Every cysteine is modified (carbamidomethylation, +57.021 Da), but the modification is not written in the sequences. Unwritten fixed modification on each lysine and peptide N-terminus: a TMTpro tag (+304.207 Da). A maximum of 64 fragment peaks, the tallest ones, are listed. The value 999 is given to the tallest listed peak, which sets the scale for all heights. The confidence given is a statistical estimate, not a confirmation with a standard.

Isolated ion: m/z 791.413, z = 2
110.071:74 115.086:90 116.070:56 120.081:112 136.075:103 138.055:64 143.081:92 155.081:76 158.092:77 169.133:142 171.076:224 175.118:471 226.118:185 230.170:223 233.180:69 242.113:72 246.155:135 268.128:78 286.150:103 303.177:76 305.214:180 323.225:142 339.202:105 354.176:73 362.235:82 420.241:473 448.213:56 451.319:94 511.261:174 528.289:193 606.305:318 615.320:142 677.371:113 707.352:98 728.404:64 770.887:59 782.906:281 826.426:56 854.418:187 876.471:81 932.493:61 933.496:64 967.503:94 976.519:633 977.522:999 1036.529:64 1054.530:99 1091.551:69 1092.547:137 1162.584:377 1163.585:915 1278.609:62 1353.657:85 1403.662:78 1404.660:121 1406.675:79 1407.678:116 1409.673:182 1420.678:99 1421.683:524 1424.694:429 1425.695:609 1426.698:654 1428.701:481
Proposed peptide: N(+0.98)AN(+0.98)TFISPQQR [99%]
Modifications: deamidation on N1 and deamidation on N3 | Share of listed intensity explained: 35% | Backbone bonds with an ion: 9 of 10 | Neutral mass: 1580.811 Da | Residues whose order the peaks leave open: P8-Q9
Annotation: [(120.08, "immonium F"), (158.09, "y1-NH3"), (175.12, "y1"), (286.15, "y2-NH3"), (303.18, "y2"), (305.21, "whole tag"), (354.18, "int PQQ"), (420.24, "b1"), (511.26, "y4-NH3"), (528.29, "y4"), (606.31, "b3"), (615.32, "y5"), (707.35, "b4"), (728.40, "y6"), (782.91, "parent-NH3(2+)"), (826.43, "a5"), (854.42, "b5"), (967.50, "b6"), (976.52, "y8"), (1036.53, "b7-H2O"), (1054.53, "b7"), (1091.55, "y9"), (1162.58, "y10")]

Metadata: Derived from Homo sapiens. The protein sample was treated with trypsin for digestion. The fragmentation method was HCD, and the measurements were made on Orbitrap Exploris 480.